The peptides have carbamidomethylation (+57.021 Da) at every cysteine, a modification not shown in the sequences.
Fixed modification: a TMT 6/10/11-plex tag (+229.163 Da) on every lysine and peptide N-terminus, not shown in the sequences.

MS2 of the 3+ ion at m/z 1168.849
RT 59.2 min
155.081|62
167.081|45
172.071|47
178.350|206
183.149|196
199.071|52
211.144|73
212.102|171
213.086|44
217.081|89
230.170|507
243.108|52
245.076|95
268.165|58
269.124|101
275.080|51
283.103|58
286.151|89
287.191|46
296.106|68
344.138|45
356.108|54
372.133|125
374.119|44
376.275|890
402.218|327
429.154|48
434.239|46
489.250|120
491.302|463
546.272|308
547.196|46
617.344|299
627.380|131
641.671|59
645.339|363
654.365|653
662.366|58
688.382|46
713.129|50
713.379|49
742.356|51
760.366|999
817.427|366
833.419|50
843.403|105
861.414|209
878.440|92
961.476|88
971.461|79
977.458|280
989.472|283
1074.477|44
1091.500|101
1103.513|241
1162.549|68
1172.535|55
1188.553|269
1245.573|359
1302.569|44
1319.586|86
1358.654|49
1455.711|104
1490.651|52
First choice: GDSGVDTQNSEGNADEEDPLGPNCYYDK
Confidence: 99%
Competing matches: none
Mods: only the fixed ones
Elemental formula: C139[13C]8H220N36[15N]2O59S
Explained intensity: 89%
Backbone bonds with an ion: 21 of 27
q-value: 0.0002
Precursor neutral mass: 3503.525 Da
Assigned peaks: 155.08 -> internal-GP, 172.07 -> internal-GN, 183.15 -> internal-PL-CO, 199.07 -> internal-DT-H2O, 211.14 -> internal-PL, 212.10 -> internal-PN, 213.09 -> internal-DP, 217.08 -> internal-DT, 230.17 -> tag ion, 243.11 -> internal-QN, 245.08 -> internal-DE, 268.17 -> internal-PLG, 269.12 -> internal-GPN, 275.08 -> internal-NC, 287.19 -> b1+, 356.11 -> internal-DEE-H2O, 372.13 -> internal-PNC, 374.12 -> internal-DEE, 376.28 -> y1+, 402.22 -> b2+, 429.15 -> internal-GPNC, 489.25 -> b3+, 491.30 -> y2+, 546.27 -> b4+, 617.34 -> a5+, 645.34 -> b5+, 654.37 -> y3+, 742.36 -> b6-H2O+, 760.37 -> b6+, 817.43 -> y4+, 833.42 -> a7+, 843.40 -> b7-H2O+, 861.41 -> b7+, 961.48 -> a8+, 971.46 -> b8-H2O+, 977.46 -> y5+, 989.47 -> b8+, 1074.48 -> y6-NH3+, 1091.50 -> y6+, 1103.51 -> b9+, 1172.54 -> b10-H2O+, 1188.55 -> y7+, 1245.57 -> y8+, 1302.57 -> b11-NH3+, 1319.59 -> b11+, 1358.65 -> y9+, 1455.71 -> y10+, 1490.65 -> b13+

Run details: Species in the dataset: Homo sapiens and Mus musculus. Cryo-pulverized tumors lysed in 8M urea, LysC/trypsin digested, TMT11 labelled, high-pH RP fractionated (96 to 25 fractions); Fe-NTA phosphopeptide enrichment; Easy-nLC 1200 with Orbitrap Fusion Lumos, HCD. Recorded for this sample: material: patient-derived xenograft tumor; clinical group: ER-positive breast cancer; fraction: 04. Protease: trypsin. Tandem mass spectra were obtained by HCD.